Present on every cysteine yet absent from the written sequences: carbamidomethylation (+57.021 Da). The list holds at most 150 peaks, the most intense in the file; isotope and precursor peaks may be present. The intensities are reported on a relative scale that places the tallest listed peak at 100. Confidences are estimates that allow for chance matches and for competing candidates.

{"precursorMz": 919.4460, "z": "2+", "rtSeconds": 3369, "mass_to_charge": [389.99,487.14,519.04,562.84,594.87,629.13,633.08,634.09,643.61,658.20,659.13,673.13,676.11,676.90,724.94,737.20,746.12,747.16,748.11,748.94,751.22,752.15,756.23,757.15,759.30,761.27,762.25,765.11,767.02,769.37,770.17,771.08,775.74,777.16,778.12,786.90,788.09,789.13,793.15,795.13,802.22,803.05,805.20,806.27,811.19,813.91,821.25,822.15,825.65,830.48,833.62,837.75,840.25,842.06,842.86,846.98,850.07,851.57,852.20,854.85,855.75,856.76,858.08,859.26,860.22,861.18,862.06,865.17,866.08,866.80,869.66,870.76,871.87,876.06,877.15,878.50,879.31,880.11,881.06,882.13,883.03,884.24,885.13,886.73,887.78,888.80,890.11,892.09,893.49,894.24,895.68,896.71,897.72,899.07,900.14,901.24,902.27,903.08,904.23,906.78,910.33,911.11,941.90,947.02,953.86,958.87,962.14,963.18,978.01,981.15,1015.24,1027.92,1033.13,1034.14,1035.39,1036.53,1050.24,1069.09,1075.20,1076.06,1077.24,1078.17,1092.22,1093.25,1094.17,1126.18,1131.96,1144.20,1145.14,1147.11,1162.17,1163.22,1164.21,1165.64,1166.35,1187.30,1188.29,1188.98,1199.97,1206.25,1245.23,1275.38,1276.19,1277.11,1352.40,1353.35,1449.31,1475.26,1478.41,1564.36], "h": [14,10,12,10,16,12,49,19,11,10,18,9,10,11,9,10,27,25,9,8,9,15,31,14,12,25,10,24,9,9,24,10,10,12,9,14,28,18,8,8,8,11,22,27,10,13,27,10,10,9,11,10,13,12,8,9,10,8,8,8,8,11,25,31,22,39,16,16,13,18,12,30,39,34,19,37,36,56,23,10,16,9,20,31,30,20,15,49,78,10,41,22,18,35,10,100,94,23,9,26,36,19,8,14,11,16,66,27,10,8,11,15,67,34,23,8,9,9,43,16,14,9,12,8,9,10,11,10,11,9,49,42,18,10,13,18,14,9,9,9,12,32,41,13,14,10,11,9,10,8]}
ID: FTNSLLEATDLNEDQK
Match confidence: secure, 99%
Modifications: none
Formula: C78H124N20O31
Matched intensity: 27%
Bonds covered: 11 of 15
Precursor neutral mass: 1836.877 Da
Residues the ladder does not order: F1-T2, S4-L5, D14-K16
Fragment annotation: 389.99 -> y_3+ | 519.04 -> y_4+ | 562.84 -> b_5+ | 633.08 -> y_5+ | 634.09 -> y_5+ iso1 | 659.13 -> b_6-NH3+ | 676.11 -> b_6+ | 746.12 -> y_6+ | 777.16 -> a_7+ | 788.09 -> b_7-NH3+ | 789.13 -> b_7-NH3+ iso1 | 795.13 -> y_14++ | 805.20 -> b_7+ | 858.08 -> b_8-H2O+ | 861.18 -> y_7+ | 862.06 -> y_7+ iso1 | 876.06 -> b_8+ | 877.15 -> b_8+ iso1 | 910.33 -> precursor-H2O++ | 962.14 -> y_8+ | 963.18 -> y_8+ iso1 | 1033.13 -> y_9+ | 1034.14 -> y_9+ iso1 | 1092.22 -> b_10+ | 1093.25 -> b_10+ iso1 | 1162.17 -> y_10+ | 1163.22 -> y_10+ iso1 | 1187.30 -> b_11-H2O+ | 1275.38 -> y_11+ | 1475.26 -> y_13+

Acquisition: Protease used: trypsin. Fragmentation technique: CID. Fragment tolerance: 0.5 m/z.